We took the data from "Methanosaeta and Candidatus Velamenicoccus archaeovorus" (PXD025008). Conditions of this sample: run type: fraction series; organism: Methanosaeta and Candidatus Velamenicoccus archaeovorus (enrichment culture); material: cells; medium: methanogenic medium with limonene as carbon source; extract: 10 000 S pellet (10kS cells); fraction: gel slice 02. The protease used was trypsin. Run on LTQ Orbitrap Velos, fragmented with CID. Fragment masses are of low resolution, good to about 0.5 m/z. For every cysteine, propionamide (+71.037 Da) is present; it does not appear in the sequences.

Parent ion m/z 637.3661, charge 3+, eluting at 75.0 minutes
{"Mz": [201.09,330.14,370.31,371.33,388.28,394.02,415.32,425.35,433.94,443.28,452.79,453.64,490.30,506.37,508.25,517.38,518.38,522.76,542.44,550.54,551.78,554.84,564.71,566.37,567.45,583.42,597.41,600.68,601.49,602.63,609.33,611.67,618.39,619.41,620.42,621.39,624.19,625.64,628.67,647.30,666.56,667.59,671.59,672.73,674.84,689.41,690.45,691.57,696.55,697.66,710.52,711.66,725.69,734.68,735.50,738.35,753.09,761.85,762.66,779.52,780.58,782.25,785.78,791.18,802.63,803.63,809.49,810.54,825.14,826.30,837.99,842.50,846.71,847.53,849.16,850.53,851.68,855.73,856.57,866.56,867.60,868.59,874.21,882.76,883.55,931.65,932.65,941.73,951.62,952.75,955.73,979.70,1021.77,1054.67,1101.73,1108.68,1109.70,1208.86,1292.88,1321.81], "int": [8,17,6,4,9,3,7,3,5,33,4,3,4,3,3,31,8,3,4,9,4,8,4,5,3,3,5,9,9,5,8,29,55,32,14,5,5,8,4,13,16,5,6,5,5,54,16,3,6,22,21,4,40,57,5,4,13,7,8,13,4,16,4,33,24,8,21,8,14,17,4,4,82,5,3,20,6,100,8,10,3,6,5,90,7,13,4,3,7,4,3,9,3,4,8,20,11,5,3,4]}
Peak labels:
388.28	y3 +QIK
517.38	y4 +E
618.39	y5 +T
689.41	y6 +A
802.63	y7 +I
931.65	y8 +E
1101.73	y10 +GL
734.68	y14^2
791.18	y15^2 +I
855.73	y16^2 +E
201.09	b2 +SL
330.14	b3 +E
443.28	b4 +I
710.52	b7 +PAV
809.49	b8 +V
866.56	b9 +G
433.94	b9^2
979.70	b10 +L
490.30	b10^2
1108.68	b11 +E
554.84	b11^2
611.67	b12^2 +I
1292.88	b13 +A
647.30	b13^2
697.66	b14^2 +T
826.30	b16^2 +EQ
882.76	b17^2 +I
370.31	y3-18
725.69	y14-18^2
782.25	y15-18^2
846.71	y16-18^2
753.09	b15-18^2
415.32	a4
583.42	a6
518.38	y4 M+1
690.45	y6 M+1
711.66	b7 M+1
803.63	y7 M+1
810.54	b8 M+1
867.60	b9 M+1
932.65	y8 M+1
1109.70	b11 M+1
Plausible peptides:
1) SLEIPAVVGLEIATEQIK - very high, 99%
Mass error: -0.4 ppm | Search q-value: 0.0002